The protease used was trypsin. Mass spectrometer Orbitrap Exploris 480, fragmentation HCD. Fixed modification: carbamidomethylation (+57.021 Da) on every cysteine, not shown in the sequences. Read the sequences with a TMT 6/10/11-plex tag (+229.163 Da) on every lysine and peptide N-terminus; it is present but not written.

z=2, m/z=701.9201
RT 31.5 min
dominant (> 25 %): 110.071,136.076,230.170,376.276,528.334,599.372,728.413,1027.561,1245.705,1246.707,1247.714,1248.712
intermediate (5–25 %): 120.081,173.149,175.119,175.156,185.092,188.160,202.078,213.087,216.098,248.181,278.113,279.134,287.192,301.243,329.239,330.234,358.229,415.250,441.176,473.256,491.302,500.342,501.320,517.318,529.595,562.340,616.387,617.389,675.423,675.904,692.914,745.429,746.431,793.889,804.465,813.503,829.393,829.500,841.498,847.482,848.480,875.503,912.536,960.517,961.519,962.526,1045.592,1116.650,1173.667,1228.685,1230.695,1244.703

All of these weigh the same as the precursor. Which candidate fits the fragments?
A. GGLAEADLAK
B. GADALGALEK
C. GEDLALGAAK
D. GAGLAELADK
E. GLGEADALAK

D, that is, GAGLAELADK. b and y ions with a match: 8 for A, 7 for B, 4 for C, 16 for D and 4 for E.

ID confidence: near certain, 99%
Peaks accounted for: {"y1": 376.276, "y2": 491.302, "y3": 562.340, "y4": 675.423, "y5": 804.465, "y6": 875.503, "y9": 1116.650, "b1": 287.192, "b2": 358.229, "b3": 415.250, "b4": 528.334, "b5": 599.372, "b6": 728.413, "b7": 841.498, "b8": 912.536, "b9": 1027.561, "a2": 330.234, "a4": 500.342, "a7": 813.503, "precursor-H2O^2": 692.914, "tag ion": 230.170}